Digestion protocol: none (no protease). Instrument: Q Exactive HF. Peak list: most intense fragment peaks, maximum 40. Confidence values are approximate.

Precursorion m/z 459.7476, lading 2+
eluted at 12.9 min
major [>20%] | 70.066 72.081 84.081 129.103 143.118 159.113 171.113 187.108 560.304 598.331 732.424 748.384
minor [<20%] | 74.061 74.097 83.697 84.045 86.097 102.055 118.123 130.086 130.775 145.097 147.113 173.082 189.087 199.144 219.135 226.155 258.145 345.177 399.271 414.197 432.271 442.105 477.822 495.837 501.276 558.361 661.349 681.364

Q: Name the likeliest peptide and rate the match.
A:
#1 AVSTPSTQK (99%)

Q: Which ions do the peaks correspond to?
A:
- y1-H2O, 129.103
- a2, 143.118
- immonium K-NH3, 84.081
- immonium V, 72.081
- immonium P, 70.066
- y5, 560.304
- b2, 171.113
- y7, 748.384
- immonium Q-NH3, 84.045
- y1, 147.113
- immonium T, 74.061
- y1-NH3, 130.086
- b3, 258.145
- y6, 661.349
- int PSTQ, 414.197

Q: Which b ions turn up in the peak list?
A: b2 and b3.

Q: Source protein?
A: GRAM domain-containing protein 4 (GRAMD4, Q6IC98), residues 536 to 544.

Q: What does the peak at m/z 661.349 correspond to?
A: Peak m/z 661.349 -> y6: the last 6 residues (TPSTQK), charge 1+.